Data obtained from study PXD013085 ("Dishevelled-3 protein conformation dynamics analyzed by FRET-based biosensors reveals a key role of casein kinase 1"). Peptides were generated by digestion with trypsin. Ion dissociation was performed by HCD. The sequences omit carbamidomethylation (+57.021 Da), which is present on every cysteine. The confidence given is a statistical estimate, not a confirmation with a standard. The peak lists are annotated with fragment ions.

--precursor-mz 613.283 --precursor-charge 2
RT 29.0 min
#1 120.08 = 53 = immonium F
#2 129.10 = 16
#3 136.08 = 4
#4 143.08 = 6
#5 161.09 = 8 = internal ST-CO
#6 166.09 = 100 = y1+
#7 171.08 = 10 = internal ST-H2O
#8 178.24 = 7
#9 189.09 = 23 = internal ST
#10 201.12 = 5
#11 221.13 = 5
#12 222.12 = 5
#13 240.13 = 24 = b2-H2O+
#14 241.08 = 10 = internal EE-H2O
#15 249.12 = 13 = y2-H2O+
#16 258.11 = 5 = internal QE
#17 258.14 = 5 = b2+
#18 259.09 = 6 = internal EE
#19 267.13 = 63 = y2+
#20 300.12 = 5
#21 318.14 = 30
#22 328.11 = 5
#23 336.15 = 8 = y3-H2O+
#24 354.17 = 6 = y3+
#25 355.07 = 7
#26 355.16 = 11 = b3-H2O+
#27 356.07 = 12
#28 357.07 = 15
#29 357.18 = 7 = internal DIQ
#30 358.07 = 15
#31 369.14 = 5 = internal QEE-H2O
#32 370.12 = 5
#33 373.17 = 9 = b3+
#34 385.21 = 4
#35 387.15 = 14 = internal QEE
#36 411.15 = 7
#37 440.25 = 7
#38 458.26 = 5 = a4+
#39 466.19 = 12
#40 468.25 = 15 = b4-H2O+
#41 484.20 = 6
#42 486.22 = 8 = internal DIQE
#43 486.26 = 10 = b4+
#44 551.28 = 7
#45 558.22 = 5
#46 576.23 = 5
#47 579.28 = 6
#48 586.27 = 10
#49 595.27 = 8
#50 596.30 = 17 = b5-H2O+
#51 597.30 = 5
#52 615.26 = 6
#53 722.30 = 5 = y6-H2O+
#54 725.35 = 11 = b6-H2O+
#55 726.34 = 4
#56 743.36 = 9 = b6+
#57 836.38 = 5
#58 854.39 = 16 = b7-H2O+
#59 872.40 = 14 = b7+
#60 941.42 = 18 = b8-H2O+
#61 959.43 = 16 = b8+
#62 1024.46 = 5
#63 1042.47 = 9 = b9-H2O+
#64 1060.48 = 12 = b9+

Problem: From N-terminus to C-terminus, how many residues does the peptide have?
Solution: Residue count: 10.

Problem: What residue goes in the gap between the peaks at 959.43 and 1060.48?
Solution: The step is 101.05; threonine (T) has residue mass 101.05 and matches it.

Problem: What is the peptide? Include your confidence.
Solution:
#1 EKDIQEESTF [99%]

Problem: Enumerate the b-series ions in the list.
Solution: b2, b3, b4, b6, b7, b8 and b9.

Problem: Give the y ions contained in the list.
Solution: y1, y2 and y3.

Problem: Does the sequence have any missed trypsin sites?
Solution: After K2; 1 in total.